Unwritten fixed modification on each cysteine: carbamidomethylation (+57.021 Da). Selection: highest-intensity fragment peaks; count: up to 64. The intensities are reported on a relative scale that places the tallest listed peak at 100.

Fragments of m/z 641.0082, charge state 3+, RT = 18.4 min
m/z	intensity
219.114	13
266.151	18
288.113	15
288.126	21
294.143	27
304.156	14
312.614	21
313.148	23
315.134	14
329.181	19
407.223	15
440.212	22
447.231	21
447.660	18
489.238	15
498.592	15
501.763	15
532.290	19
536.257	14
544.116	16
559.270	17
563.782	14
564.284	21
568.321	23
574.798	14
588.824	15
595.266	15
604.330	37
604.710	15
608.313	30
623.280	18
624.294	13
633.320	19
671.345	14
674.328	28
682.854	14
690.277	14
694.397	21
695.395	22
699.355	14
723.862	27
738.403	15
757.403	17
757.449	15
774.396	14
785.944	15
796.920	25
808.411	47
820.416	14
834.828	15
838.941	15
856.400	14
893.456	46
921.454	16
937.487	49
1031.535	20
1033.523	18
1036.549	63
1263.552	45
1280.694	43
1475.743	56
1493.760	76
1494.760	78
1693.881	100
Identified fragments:
694.397 → y6
937.487 → y8 +QD
1036.549 → y9 +V
1493.760 → y14
796.920 → y15^2 +V
1693.881 → y16 +T
329.181 → b3 +VQT
674.328 → b13-NH3^2
1475.743 → b14-NH3
1494.760 → y14 isotope
Suggested sequence: VQTVEGTAVVQDHKNPAK
Certainty: highly likely, 90%
Chemical formula: C82H137N25O28; Intensity explained: 33%; Cleavages seen: 6 of 17; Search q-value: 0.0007; Protein match: Apolipoprotein D (LOC115195459, A0A674D3Y2); Neutral mass: 1920.003 Da

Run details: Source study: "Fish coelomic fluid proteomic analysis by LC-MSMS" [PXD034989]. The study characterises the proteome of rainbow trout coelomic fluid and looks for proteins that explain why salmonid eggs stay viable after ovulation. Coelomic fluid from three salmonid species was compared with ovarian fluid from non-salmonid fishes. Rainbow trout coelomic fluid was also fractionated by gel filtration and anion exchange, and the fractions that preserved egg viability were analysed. Protease for the digest: trypsin. The data come from timsTOF Pro.